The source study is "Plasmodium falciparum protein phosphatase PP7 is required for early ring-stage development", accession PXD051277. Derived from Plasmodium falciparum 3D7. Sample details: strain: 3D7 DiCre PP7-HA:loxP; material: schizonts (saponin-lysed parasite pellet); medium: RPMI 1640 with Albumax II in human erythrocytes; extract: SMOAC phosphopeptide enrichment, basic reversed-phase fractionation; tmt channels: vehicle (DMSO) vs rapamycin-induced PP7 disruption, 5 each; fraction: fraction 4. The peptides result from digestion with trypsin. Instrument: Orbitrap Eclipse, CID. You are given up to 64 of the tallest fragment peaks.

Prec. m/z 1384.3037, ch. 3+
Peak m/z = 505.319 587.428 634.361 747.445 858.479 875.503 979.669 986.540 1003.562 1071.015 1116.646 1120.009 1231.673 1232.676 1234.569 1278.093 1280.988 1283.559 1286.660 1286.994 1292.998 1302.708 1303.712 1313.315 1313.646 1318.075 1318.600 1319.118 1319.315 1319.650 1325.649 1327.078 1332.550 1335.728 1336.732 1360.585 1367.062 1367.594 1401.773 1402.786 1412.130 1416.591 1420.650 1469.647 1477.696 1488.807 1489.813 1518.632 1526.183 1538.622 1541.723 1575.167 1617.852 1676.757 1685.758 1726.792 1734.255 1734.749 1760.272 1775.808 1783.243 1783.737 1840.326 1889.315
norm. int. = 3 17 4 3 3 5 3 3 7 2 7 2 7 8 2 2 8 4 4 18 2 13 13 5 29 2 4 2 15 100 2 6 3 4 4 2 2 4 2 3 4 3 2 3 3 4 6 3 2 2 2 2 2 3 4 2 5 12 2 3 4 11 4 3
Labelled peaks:
| m/z | ion |
|---|---|
| 505.319 | y2 |
| 634.361 | y3 |
| 747.445 | y4 |
| 875.503 | y5 |
| 1003.562 | y6 |
| 1116.646 | y7 |
| 1231.673 | y8 |
| 1302.708 | y9 |
| 1401.773 | y10 |
| 1488.807 | y11 |
| 1617.852 | y12 |
| 587.428 | b1 |
| 1335.728 | b7 |
| 858.479 | y5-NH3 |
| 986.540 | y6-NH3 |
| 979.669 | b5-H3PO4 |
| 1416.591 | b19-NH3 2+ |
| 1232.676 | y8 isotope |
| 1303.712 | y9 isotope |
| 1336.732 | b7 isotope |
| 1402.786 | y10 isotope |
| 1489.813 | y11 isotope |
Suggested sequence: (+229.16)-K(+229.16)PLS(+79.97)IEES(+79.97)FENS(+79.97)EESEESVADIQQLEEK(+229.16), probability 30%; or (+229.16)-K(+229.16)PLS(+79.97)IEES(+79.97)FENSEES(+79.97)EESVADIQQLEEK(+229.16), probability 30%; or (+229.16)-K(+229.16)PLS(+79.97)IEESFENS(+79.97)EES(+79.97)EESVADIQQLEEK(+229.16), probability 30%
Localization is not certain.
Protein match: Calmodulin (PF3D7_1246400, Q8I4W8)
Location: 44-71
Taxon: Plasmodium falciparum
Measured neutral mass: 4149.889 Da